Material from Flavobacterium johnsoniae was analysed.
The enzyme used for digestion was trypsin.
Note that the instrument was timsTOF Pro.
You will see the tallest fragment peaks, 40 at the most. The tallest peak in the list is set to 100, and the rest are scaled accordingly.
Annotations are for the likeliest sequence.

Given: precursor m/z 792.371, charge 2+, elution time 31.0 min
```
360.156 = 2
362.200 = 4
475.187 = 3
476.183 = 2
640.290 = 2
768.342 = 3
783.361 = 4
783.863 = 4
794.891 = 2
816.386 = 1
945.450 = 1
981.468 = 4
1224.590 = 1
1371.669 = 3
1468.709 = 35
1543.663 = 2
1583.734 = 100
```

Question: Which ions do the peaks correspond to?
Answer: 362.200 y4, 640.290 y6, 768.342 y7, 981.468 y9, 1224.590 y11, 1371.669 y12, 1468.709 y13, 360.156 b3, 475.187 b4, 816.386 b7, 783.361 precursor-H2O^2+, 783.863 precursor-NH3^2+, 1583.734 precursor

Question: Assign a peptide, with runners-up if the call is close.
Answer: DPFDKNVQYDSAGK
Confidence: almost certain, 99%
Could also be: none

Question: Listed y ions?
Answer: y4, y6, y7, y9, y11, y12 and y13.

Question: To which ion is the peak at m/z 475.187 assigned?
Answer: The peak at m/z 475.187 belongs to b4, i.e. the first 4 residues (DPFD), charge 1+.

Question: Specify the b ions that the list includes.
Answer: b3, b4 and b7.